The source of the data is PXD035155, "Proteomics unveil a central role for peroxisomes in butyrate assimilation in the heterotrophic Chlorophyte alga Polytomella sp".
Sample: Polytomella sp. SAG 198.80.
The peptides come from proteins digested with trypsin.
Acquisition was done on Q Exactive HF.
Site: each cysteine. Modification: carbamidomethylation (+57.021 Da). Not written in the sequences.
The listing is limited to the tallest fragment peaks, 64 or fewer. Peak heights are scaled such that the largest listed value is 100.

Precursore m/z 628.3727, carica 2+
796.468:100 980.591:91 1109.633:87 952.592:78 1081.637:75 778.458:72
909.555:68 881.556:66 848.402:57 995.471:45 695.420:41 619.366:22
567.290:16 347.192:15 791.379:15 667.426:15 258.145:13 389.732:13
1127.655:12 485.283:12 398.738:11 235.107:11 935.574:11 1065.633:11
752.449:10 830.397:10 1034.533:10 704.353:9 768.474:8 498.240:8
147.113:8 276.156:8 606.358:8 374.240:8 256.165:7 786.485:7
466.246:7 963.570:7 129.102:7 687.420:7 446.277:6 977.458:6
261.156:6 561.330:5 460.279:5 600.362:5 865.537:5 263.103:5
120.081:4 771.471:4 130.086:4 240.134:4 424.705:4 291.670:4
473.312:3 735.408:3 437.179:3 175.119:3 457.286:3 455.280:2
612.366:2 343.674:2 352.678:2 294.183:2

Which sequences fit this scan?
RLNTPLTLAEK [very strong, 99%]

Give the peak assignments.
796.468: b7
980.591: b9
1109.633: b10
952.592: a9
1081.637: y10-H2O
778.458: b7-H2O
909.555: b8
881.556: a8
695.420: b6
619.366: precursor-H2O 2+
347.192: y3
667.426: a6
258.145: y2-H2O
389.732: b7-H2O 2+
485.283: b4
398.738: b7 2+
768.474: a7
147.113: y1
276.156: y2
963.570: b9-NH3
129.102: y1-H2O
446.277: b8-H2O 2+
561.330: y5
460.279: y4
771.471: y7
130.086: y1-NH3
291.670: b5 2+
457.286: a4
455.280: b8 2+
Probably mixed in: DFFGSHTYQR [z=2] - y1 175.119, b2 263.103, y4 567.290, y5 704.353, y6 791.379, y7 848.402, y8 995.471